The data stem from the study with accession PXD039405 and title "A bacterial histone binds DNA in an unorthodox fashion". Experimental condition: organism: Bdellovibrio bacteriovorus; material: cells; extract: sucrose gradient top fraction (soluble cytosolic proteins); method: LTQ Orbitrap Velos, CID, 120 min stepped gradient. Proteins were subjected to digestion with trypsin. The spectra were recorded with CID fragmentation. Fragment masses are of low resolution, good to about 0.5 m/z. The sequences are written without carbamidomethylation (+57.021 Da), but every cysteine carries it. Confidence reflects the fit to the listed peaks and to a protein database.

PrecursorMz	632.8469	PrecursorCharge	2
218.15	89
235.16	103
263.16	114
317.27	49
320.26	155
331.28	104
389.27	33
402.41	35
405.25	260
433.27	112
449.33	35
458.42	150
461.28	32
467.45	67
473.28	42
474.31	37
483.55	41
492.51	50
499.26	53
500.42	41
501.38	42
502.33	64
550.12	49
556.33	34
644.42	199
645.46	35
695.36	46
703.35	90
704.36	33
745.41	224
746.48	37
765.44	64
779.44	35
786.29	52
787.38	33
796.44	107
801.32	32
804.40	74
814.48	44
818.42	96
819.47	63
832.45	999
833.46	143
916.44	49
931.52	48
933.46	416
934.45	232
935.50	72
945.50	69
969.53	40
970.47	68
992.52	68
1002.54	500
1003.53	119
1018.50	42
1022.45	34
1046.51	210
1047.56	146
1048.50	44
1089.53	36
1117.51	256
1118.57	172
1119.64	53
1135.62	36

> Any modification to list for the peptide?
None to report.

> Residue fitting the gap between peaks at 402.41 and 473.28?
A residue mass of 71.04, that of alanine (A), matches the observed gap of 70.87.

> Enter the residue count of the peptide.
13 residues.

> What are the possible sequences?
VYGISTGNAALAK
Reliability: 99%
Alternative assignments: -

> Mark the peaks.
y(2) = 218.15; a(2) = 235.16; b(2) = 263.16; b(3) = 320.26; y(3) = 331.28; y(4) = 402.41; a(4) = 405.25; b(4) = 433.27; y(5) = 473.28; y(7) = 644.42; y(7) isotope = 645.46; y(8) = 745.41; y(8) isotope = 746.48; y(9)-H2O = 814.48; y(9) = 832.45; y(9) isotope = 833.46; b(10)-H2O = 916.44; y(10) = 945.50; y(11) = 1002.54; y(11) isotope = 1003.53; b(11) = 1047.56; b(11) isotope = 1048.50

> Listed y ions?
y2, y3, y4, y5, y7, y8, y9, y10 and y11.

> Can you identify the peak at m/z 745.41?
At m/z 745.41: y(8), corresponding to the last 8 residues (TGNAALAK), charge 1+.

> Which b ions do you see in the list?
b2, b3, b4 and b11.